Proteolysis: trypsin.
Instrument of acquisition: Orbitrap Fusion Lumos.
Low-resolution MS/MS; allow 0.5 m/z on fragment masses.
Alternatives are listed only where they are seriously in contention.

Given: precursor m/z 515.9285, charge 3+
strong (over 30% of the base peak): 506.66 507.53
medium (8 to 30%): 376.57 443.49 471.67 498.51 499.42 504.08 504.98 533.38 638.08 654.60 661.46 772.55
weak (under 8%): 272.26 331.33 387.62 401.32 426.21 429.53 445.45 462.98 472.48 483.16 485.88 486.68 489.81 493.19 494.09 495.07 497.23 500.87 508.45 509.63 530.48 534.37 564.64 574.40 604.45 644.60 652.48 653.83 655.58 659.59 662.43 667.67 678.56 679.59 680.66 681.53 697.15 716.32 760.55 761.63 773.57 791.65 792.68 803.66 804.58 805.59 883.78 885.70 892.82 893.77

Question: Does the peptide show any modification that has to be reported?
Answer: Yes - oxidation on M12.

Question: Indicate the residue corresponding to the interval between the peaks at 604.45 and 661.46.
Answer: The gap equals 57.01 and corresponds to glycine (G), which has a residue mass of 57.02.

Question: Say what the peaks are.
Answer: 272.26 y_2 | 443.49 b_8(2+) | 471.67 b_9(2+) | 498.51 b_10-H2O(2+) | 533.38 y_4 | 604.45 y_5 | 638.08 b_12(2+) | 652.48 y_12(2+) | 661.46 y_6 | 662.43 y_6 iso1 | 772.55 b_7 | 773.57 b_7 iso1 | 885.70 b_8

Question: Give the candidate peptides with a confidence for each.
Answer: KNSVEVDLGANM[Oxidation]PR
How sure: secure